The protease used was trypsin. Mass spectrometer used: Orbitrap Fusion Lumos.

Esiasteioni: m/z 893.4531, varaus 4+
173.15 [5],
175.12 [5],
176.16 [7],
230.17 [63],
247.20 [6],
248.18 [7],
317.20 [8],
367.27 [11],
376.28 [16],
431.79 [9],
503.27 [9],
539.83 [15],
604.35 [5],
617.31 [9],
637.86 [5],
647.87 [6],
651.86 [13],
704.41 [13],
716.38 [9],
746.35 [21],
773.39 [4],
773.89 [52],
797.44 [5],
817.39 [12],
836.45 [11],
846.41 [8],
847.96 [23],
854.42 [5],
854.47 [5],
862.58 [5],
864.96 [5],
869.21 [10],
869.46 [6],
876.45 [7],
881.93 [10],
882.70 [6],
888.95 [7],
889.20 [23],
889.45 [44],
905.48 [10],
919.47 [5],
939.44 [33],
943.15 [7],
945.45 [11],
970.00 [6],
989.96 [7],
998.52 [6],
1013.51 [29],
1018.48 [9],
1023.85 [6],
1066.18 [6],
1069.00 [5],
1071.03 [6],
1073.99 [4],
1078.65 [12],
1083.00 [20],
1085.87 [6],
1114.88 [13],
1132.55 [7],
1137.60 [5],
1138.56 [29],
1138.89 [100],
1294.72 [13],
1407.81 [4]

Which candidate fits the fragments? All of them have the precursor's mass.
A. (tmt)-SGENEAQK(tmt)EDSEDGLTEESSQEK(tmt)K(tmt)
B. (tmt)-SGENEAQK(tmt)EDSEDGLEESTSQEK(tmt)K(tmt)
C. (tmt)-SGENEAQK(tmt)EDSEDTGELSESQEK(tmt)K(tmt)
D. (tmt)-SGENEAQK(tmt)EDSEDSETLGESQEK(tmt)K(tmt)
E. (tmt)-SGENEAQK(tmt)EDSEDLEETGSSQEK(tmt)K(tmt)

C
Totals of matched b and y ions: 15 for A, 15 for B, 18 for C, 15 for D and 15 for E.

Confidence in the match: near certain
Annotation:
intact tag 230.17
b1 317.20
y2 2+ 367.27
y1 376.28
y3 2+ 431.79
b3 503.27
b4 617.31
b8 2+ 651.86
b9 2+ 716.38
b5 746.35
b10 2+ 773.89
b6 817.39
y3 862.58
b12 2+ 881.93
precursor-H2O 4+ 888.95
precursor-NH3 4+ 889.20
precursor-NH3 4+ isotope 889.45
b13 2+ 939.44
b7 945.45
b14 2+ 989.96
b15 2+ 1018.48
b16-H2O 2+ 1073.99
b16 2+ 1083.00